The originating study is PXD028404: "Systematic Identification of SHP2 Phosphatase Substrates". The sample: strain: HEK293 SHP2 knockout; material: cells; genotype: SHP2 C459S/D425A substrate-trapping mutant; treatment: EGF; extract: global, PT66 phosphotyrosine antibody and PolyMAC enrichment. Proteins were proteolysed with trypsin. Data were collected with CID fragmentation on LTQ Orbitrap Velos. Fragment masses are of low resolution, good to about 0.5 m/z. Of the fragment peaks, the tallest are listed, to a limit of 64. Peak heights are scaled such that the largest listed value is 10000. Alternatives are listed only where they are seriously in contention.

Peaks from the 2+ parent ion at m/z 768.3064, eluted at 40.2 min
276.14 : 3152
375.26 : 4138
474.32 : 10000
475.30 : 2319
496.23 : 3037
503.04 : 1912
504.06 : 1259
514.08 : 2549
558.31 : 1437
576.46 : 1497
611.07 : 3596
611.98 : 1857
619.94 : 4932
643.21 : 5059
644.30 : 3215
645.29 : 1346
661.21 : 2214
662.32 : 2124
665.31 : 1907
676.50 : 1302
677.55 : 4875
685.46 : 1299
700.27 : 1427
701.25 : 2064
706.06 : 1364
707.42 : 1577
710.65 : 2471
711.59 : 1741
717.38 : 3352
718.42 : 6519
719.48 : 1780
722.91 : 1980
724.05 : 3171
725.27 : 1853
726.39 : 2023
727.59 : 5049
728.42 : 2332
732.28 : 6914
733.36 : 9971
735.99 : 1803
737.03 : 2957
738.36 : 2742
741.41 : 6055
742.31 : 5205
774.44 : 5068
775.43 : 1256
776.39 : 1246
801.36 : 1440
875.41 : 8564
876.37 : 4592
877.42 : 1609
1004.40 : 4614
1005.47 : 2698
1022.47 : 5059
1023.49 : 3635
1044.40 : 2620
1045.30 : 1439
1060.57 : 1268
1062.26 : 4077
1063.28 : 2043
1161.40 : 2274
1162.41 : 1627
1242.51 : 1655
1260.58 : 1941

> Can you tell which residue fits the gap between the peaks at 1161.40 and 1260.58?
The separation is 99.18, consistent with valine (V) at residue mass 99.07.

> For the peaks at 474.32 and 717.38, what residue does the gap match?
Peak-to-peak difference 243.06; matches tyrosine (Y) with phosphorylation, residue mass 243.03.

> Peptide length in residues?
13 amino acid residues.

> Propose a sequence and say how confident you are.
[-17.0265]-QADSEM[+15.9949]TGY[+79.9663]VVTR
Est. probability: 98%

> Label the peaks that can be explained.
276.14 is y2 | 375.26 is y3 | 474.32 is y4 | 717.38 is y5 | 774.44 is y6 | 875.41 is y7 | 1022.47 is y8 | 576.46 is y9++ | 619.94 is y10++ | 677.55 is y11++ | 514.08 is b5 | 661.21 is b6 | 1062.26 is b9 | 1161.40 is b10 | 1260.58 is b11 | 700.27 is y5-NH3 | 496.23 is b5-H2O | 643.21 is b6-H2O | 801.36 is b8-H2O | 1044.40 is b9-H2O | 1242.51 is b11-H2O | 475.30 is y4 M+1 | 775.43 is y6 M+1 | 876.37 is y7 M+1 | 1023.49 is y8 M+1 | 1063.28 is b9 M+1 | 1162.41 is b10 M+1

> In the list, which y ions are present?
y2, y3, y4, y5, y6, y7, y8, y9, y10 and y11.